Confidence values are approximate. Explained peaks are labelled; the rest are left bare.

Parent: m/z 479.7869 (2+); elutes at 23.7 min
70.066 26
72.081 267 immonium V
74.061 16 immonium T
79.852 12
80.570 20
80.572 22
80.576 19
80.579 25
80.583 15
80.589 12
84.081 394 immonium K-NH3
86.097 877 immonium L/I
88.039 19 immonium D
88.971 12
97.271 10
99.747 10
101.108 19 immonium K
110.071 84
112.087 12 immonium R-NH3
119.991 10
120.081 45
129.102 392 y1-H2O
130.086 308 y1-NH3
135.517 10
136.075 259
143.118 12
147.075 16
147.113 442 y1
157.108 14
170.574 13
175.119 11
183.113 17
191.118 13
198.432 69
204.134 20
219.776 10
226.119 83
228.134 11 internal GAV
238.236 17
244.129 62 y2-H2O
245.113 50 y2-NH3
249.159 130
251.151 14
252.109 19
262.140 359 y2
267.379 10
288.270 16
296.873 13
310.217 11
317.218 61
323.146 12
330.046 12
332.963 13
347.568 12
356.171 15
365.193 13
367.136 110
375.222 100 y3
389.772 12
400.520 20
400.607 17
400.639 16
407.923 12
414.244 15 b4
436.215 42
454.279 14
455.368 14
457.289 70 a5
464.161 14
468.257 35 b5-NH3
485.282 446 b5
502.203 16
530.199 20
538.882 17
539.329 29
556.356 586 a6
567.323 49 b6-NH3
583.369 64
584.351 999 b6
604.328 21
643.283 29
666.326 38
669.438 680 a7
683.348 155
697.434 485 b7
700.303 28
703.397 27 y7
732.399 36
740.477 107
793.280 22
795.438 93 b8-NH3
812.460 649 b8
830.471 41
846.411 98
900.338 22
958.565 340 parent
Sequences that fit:
1. RVTGAVLDK (prob. 99%)
Modifications: none
Calculated mass: 957.5607 Da
Precursor error: -1.5 ppm
Share of listed intensity explained: 78%
Bond coverage: 6 of 8
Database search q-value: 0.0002
Residues whose order the peaks leave open: R1-V2, T3-G4
Further peaks fit a co-eluting peptide: AFHTADGIK, 2+, precursor 480.25. Ions: y3 at 317.218; b3 at 356.171; y6 at 604.328; b6 at 643.283; b7 at 700.303

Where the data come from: The sample is from Schistosoma mansoni. The sample: material: esophageal fragment of adult worm; time: adult, 45 days after mouse infection. The digesting enzyme was trypsin. Note that the instrument was Q Exactive HF.